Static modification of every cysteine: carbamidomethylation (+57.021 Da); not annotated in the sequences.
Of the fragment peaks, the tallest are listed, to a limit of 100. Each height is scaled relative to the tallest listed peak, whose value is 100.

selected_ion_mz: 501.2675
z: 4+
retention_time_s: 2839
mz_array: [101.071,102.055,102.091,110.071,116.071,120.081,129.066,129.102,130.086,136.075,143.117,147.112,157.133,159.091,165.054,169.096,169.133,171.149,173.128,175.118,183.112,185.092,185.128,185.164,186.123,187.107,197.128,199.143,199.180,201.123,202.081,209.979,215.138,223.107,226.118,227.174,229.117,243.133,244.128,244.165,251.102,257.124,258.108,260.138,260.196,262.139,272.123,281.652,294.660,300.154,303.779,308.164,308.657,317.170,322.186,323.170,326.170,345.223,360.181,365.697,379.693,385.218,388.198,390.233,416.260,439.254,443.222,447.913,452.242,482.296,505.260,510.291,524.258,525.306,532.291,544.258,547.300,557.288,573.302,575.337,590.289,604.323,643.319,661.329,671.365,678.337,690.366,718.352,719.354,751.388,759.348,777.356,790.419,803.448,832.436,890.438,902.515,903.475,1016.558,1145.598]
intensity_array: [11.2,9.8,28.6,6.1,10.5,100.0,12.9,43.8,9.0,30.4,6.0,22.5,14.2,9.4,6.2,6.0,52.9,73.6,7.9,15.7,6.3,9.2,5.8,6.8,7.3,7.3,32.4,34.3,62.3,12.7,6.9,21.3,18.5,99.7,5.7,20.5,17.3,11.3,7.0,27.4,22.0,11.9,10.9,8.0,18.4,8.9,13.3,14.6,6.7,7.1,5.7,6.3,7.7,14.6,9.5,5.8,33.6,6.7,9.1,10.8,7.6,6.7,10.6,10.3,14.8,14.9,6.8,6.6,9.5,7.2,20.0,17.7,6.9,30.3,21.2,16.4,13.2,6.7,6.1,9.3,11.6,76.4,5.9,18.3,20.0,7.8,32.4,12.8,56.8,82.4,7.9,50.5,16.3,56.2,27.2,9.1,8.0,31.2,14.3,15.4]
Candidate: GKQEFAPVELAIDVDKDK
ID confidence: 99%
Chemical formula: C89H144N22O30
Monoisotopic mass: 2001.0419 Da
Intensity explained: 34%
Bond coverage: 15 of 17
Residues the ladder does not order: G1-K2, Q3-E4
Labelled peaks: 120.081 -> Imm-F, 604.323 -> y5, 719.354 -> y6, 129.102 -> y1-H2O, 326.170 -> PVE internal, 903.475 -> y8, 832.436 -> y7, 147.112 -> y1, 505.260 -> y4, 671.365 -> y12²⁺, 661.329 -> b6, 510.291 -> PVELA internal, 1145.598 -> y10, 439.254 -> PVEL internal, 1016.558 -> y9, 590.289 -> b5, 101.071 -> Imm-Q, 390.233 -> y3, 102.055 -> Imm-E, 452.242 -> y8²⁺, 360.181 -> y6²⁺, 130.086 -> y1-NH3, 262.139 -> y2, 379.693 -> b7²⁺, 187.107 -> y3-NH3²⁺, 186.123 -> b2, 300.154 -> AID internal, 244.128 -> y2-H2O, 443.222 -> b4, 447.913 -> y12³⁺, 573.302 -> y10²⁺, 169.096 -> b2-NH3, 643.319 -> b6-H2O

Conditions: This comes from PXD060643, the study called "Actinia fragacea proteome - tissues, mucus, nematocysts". The analysed material came from Actinia fragacea. Conditions of this sample: extract: SDT buffer protein extract, trypsin digest. The digestion used trypsin. Fragmentation was carried out by HCD, with Q Exactive HF as the instrument.